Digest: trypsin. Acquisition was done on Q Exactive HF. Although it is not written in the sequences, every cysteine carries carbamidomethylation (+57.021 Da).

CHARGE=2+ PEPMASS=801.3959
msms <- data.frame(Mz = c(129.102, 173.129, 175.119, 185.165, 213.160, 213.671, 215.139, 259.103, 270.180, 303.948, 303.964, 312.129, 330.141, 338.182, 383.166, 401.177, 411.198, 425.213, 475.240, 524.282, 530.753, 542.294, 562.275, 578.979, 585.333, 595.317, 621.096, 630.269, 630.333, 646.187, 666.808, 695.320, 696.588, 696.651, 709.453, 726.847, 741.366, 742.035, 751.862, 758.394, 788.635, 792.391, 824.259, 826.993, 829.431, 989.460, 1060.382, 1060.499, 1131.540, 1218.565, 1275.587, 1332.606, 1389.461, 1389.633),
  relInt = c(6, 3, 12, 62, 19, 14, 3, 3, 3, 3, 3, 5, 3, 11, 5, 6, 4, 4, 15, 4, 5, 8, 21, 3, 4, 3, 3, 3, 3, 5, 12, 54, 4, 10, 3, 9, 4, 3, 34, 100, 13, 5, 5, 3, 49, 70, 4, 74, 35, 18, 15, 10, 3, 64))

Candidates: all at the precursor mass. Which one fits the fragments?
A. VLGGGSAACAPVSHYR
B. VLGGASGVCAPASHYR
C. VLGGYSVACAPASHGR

Option A. Count the b and y ions that match: 20 for A, 15 for B and 9 for C.

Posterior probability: 99%
Ion assignments: y1 175.119; y2 338.182; y3 475.240; y4 562.275; y6 758.394; y7 829.431; y8 989.460; y9 1060.499; y9++ 530.753; y10 1131.540; y11 1218.565; y12 1275.587; y13 1332.606; y13++ 666.808; y14 1389.633; y14++ 695.320; y15++ 751.862; b2 213.160; b3 270.180; b7 542.294; y6-NH3 741.366; b7-H2O 524.282; b8-H2O 595.317; a2 185.165; prec-H2O++ 792.391; internal-GGGS 259.103